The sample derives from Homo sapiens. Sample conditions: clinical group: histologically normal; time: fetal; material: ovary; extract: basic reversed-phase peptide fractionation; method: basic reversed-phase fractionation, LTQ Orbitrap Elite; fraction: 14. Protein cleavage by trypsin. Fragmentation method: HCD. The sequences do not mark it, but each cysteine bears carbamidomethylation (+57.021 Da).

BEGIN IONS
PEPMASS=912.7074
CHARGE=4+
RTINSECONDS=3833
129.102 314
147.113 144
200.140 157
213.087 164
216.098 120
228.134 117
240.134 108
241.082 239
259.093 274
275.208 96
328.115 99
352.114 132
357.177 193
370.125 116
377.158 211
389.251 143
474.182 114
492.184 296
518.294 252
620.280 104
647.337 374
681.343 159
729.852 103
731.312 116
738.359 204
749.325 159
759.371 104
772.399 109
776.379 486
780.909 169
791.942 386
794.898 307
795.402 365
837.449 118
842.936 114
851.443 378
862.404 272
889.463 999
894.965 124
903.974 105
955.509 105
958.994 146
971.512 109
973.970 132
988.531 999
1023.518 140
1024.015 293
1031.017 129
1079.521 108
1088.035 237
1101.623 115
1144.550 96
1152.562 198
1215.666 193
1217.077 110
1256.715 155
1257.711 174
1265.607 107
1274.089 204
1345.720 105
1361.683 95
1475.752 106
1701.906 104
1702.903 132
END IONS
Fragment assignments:
| m/z | ion |
|---|---|
| 988.531 | y8 |
| 889.463 | y7 |
| 776.379 | y6 |
| 851.443 | b14++ |
| 647.337 | y5 |
| 795.402 | b13++ isotope |
| 129.102 | y1-H2O |
| 794.898 | b13++ |
| 492.184 | b4 |
| 1024.015 | b17++ isotope |
| 259.093 | internal EE |
| 862.404 | b7 |
| 518.294 | y4 |
| 241.082 | internal EE-H2O |
| 1088.035 | b18++ |
| 377.158 | b3 |
| 1274.089 | b21++ |
| 738.359 | b12++ |
| 1152.562 | b19++ |
| 357.177 | internal LEN |
| 1215.666 | y10 |
| 749.325 | b6 |
| 681.343 | b11++ |
| 200.140 | internal NL-CO |
| 958.994 | b16++ |
| 147.113 | y1 |
| 389.251 | y3 |
| 1023.518 | b17++ |
| 973.970 | y16++ |
| 1702.903 | b14 isotope |
| 894.965 | b15++ |
| 216.098 | internal SQ |
| 228.134 | internal NL |
| 731.312 | b6-H2O |
| 1101.623 | y9 |
| 474.182 | b4-H2O |
| 842.936 | b14-NH3++ |
| 1217.077 | b20++ |
| 971.512 | y8-NH3 |
| 1079.521 | b18-NH3++ |
| 620.280 | b5 |
| 1701.906 | b14 |
| 729.852 | b12-NH3++ |
| 275.208 | y2 |
| 1361.683 | b11 |
Match: [-17.0265]-QQHDKEIKELENLLSQEEEENIVLEEENKK
Confidence in the match: secure
Close rivals: nothing close
PTMs: cyclisation to pyroglutamate on the N-terminus
Error: +4.2 ppm
Cleavages seen: 24 of 29
Species: Homo sapiens
Stretches of unproven order: Q1-H3, K8-E11